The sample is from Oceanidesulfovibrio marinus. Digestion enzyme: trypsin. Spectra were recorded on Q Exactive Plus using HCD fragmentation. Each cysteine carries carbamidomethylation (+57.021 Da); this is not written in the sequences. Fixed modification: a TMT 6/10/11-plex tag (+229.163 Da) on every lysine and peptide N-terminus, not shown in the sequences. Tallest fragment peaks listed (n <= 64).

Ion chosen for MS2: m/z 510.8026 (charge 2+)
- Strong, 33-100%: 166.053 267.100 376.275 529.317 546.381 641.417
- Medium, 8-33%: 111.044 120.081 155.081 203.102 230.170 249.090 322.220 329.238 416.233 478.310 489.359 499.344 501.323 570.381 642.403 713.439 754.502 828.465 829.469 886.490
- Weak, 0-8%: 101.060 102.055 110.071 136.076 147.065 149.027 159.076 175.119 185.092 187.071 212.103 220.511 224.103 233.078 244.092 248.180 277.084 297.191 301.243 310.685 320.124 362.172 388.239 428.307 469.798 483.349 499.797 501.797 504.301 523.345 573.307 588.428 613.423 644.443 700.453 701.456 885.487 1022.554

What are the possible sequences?
VVAAALTM[Oxidation] (almost certain, 99%)

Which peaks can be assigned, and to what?
102.055: y1-CH4SO, 166.053: y1, 203.102: y2-CH4SO, 230.170: intact tag, 249.090: y2-H2O, 267.100: y2, 301.243: a1, 329.238: b1, 362.172: y3-H2O, 428.307: b2, 499.344: b3, 501.797: precursor-H2O 2+, 570.381: b4, 613.423: a5, 641.417: b5, 754.502: b6

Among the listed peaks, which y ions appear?
y1 and y2.